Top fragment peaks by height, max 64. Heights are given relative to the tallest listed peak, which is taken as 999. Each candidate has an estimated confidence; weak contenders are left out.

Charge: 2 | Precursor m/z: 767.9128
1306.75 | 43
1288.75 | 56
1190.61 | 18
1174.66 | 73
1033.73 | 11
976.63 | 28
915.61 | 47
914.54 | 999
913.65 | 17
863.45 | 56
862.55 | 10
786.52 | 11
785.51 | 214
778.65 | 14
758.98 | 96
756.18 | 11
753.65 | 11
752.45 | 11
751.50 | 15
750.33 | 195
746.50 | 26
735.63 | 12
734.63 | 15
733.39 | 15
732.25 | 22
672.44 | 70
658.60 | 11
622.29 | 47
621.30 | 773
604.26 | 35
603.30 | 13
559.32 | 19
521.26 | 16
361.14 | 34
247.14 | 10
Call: [TMT6plex]-DM[Oxidation]EYYLVK[TMT6plex] (confidence 0.25); alternatively [TMT6plex]-MGAMEINRNIR isolated at M+1 (confidence 0.05)
The evidence is split between these peptides.
Observed mass: 1533.811 Da
Peak annotations, taking the likeliest candidate: b(3)-NH3 604.26 | b(3) 621.30 | b(3) 13C 622.29 | p-H2O^2+ 758.98 | y(5) 914.54 | y(5) 13C 915.61

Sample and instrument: Organism of origin: Homo sapiens. Experimental condition: fraction: 18. The digest was prepared with trypsin. MS/MS on Orbitrap Fusion Lumos, fragmentation by CID. The fragment scans are low resolution (about ±0.5 m/z).